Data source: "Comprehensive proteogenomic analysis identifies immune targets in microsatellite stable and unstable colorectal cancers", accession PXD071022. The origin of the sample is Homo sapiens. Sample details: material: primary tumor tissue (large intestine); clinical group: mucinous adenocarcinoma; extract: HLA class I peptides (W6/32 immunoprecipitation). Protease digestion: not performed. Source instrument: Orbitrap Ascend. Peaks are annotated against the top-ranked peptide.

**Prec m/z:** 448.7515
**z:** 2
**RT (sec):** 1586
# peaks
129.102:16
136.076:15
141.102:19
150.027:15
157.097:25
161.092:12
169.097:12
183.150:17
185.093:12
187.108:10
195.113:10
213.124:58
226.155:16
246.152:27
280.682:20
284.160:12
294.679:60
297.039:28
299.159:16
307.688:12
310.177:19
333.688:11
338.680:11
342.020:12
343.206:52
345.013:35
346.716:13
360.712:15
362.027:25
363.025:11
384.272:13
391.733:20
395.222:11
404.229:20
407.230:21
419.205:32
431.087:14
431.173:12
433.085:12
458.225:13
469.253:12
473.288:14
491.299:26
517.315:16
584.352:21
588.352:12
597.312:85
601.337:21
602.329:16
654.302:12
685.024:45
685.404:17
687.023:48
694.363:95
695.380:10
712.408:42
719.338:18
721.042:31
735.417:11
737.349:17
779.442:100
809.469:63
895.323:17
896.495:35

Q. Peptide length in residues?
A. 9 residues.

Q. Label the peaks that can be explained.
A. 584.352 [y6], 712.408 [y7], 809.469 [y8], 185.093 [b2], 469.253 [b4], 597.312 [b6], 299.159 [b6++], 694.363 [b7], 404.229 [b8++], 695.380 [y7-NH3], 338.680 [b7-H2O++], 395.222 [b8-H2O++], 157.097 [a2], 896.495 [precursor]

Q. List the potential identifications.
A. SPQRAGPLA - firm, 99%

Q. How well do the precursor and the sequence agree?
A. Theoretical m/z = 448.7511, thus error = +1.0 ppm.

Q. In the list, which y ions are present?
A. y6, y7 and y8.

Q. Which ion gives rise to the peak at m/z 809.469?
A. It is y8 at m/z 809.469: the last 8 residues (PQRAGPLA), charge 1+.